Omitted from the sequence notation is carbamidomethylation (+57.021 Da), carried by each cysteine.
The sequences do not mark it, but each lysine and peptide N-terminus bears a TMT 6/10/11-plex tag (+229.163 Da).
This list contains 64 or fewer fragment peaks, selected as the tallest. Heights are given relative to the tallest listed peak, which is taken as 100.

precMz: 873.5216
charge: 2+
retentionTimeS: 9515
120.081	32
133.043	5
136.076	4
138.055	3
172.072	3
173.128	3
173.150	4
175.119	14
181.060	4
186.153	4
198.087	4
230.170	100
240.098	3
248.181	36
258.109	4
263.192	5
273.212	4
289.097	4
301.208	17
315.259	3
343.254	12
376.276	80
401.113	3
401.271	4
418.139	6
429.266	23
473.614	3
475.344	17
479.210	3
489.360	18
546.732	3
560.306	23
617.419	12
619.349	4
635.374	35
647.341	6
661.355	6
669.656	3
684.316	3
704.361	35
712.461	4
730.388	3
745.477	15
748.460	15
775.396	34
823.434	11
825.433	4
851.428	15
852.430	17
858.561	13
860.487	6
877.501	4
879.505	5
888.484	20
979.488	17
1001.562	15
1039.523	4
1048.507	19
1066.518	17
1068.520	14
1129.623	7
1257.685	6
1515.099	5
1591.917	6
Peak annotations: 376.276 (y1 +K) | 489.360 (y2 +I) | 617.419 (y3 +Q) | 745.477 (y4 +Q) | 858.561 (y5 +L) | 301.208 (b1 +A) | 429.266 (b2 +Q) | 560.306 (b3 +M) | 661.355 (b4 +T) | 775.396 (b5 +N) | 888.484 (b6 +I) | 1001.562 (b7 +L) | 1129.623 (b8 +Q) | 1257.685 (b9 +Q) | 273.212 (a1) | 401.271 (a2) | 860.487 (a6) | 230.170 (tag ion)
Sequence: AQMTNILQQIK (99%)
Modified residues: only the fixed ones
Theoretical neutral mass: 1745.0275 Da
Error: +0.6 ppm
Protein match: RING finger protein 214 (RNF214, Q8ND24)
Position in protein: 572-582
Stretches of unproven order: none

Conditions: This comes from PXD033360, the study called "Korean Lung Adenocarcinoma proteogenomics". Sample organism: Homo sapiens. Conditions of this sample: material: lung tissue; clinical group: never-smoker lung adenocarcinoma without EGFR or ALK alteration; extract: tryptic peptides, high-pH reversed-phase fraction, global proteome; fraction: 23. The digesting enzyme was trypsin. Note that the data were acquired on Q Exactive with HCD fragmentation.